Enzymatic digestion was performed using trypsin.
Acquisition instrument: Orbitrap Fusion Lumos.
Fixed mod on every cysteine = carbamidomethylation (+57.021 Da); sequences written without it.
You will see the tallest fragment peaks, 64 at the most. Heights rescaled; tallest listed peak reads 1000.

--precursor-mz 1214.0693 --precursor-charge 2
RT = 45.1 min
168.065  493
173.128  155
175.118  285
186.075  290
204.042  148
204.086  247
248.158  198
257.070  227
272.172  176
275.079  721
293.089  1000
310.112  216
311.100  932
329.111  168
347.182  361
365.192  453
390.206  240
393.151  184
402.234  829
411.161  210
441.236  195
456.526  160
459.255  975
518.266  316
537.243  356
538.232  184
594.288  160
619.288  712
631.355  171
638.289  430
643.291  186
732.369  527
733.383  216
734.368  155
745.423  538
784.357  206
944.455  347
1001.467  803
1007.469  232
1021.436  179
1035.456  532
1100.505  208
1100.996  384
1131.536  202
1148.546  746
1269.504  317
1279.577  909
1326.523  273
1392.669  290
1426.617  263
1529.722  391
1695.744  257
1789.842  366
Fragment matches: 248.158 -> y2 +TK, 402.234 -> y4 +PG, 459.255 -> y5 +G, 619.288 -> y6 +C, 732.369 -> y7 +I, 944.455 -> y9 +PD, 1001.467 -> y10 +G, 1392.669 -> y13 +IMF, 1529.722 -> y14 +H, 1789.842 -> y16 +PY, 1100.505 -> y20++, 365.192 -> b3 +NIH, 537.243 -> b5 +GD, 638.289 -> b6 +T, 1035.456 -> b9 +PYH, 1148.546 -> b10 +I, 1279.577 -> b11 +M, 1695.744 -> b15, 347.182 -> b3-H2O, 1131.536 -> b10-NH3, 1007.469 -> a9, 310.112 -> int HGD, 411.161 -> int HGDT
Candidate sequences:
1) NIHGDTPYHIMFGPDICGPGTK, 0.99
Elemental formula: C107H159N29O32S2 | Monoisotopic mass: 2426.1147 Da | Mass error: +3.8 ppm | Backbone bonds with an ion: 15 of 21 | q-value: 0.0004 | Measured neutral mass: 2426.124 Da